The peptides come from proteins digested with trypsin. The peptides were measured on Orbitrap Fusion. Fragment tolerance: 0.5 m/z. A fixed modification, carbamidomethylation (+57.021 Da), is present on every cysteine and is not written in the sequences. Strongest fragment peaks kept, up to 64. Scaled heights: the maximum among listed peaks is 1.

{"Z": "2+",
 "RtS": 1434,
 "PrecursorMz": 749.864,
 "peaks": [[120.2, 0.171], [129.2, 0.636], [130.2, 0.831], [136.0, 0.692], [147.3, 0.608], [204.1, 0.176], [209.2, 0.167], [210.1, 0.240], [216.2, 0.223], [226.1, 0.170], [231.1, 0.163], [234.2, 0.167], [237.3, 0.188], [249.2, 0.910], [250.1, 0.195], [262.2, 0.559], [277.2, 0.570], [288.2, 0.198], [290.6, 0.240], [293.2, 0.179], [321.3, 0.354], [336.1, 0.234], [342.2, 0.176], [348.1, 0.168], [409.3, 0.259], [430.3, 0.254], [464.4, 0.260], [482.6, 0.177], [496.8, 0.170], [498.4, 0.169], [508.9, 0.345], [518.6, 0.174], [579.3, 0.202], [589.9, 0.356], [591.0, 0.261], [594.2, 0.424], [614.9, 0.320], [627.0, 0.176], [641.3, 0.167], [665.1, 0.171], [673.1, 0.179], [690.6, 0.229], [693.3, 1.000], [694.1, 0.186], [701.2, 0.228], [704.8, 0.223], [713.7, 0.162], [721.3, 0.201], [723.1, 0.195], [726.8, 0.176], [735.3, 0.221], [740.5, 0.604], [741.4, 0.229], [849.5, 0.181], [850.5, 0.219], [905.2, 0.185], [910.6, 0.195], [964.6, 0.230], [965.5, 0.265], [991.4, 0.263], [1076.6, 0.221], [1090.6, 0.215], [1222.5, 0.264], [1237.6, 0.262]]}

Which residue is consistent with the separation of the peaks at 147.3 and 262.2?
A gap of 114.9 fits aspartate (D), residue mass 115.0.

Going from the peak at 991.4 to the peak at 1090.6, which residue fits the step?
Between the peaks lies a gap of 99.2, matching valine (V), for which the residue mass is 99.1.

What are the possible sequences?
IYEENDRAVFDK (confident, 99%)

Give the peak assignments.
y11++ 693.3; a2+ 249.2; imm(Y) 136.0; y1-H2O+ 129.2; y1+ 147.3; precursor-H2O++ 740.5; b2+ 277.2; y2+ 262.2; y10+ 1222.5; b8+ 991.4; b10+ 1237.6; y3+ 409.3; y8+ 964.6; y9-NH3+ 1076.6; y6+ 735.3; y7+ 850.5; b9+ 1090.6; y5+ 579.3; imm(F) 120.2

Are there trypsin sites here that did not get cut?
The enzyme failed to cut after R7, giving a count of 1.